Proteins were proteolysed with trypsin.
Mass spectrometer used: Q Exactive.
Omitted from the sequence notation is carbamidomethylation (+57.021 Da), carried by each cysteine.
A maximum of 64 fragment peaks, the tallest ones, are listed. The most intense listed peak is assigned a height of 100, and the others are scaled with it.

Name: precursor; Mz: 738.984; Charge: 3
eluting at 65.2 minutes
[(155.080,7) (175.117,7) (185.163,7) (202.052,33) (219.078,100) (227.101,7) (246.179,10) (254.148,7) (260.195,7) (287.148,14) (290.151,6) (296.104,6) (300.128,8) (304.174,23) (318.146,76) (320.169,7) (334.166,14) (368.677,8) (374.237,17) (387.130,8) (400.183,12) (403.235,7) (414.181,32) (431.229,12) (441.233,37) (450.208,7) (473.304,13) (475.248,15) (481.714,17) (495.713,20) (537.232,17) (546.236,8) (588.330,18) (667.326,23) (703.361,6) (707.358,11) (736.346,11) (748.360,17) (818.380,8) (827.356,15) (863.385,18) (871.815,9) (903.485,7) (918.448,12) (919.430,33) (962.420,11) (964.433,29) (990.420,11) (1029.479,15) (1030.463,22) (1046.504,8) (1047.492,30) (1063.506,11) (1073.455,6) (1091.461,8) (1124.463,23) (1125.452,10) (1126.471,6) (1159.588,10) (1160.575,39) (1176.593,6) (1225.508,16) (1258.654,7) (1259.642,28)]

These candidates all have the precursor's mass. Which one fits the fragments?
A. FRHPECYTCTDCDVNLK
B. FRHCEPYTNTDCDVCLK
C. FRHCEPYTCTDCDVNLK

Candidate A, FRHPECYTCTDCDVNLK.

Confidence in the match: high, 99%
Ions assigned: 260.195: y2, 287.148: b2-NH3, 304.174: b2, 334.166: b5 2+, 374.237: y3, 387.130: internal-PEC, 414.181: b6 2+, 441.233: b3, 473.304: y4, 495.713: b7 2+, 537.232: b8-H2O 2+, 546.236: b8 2+, 588.330: y5, 667.326: b5, 748.360: y6, 827.356: b6, 863.385: y7, 871.815: b13 2+, 962.420: a7, 964.433: y8, 990.420: b7, 1073.455: b8-H2O, 1091.461: b8, 1124.463: y9, 1225.508: y10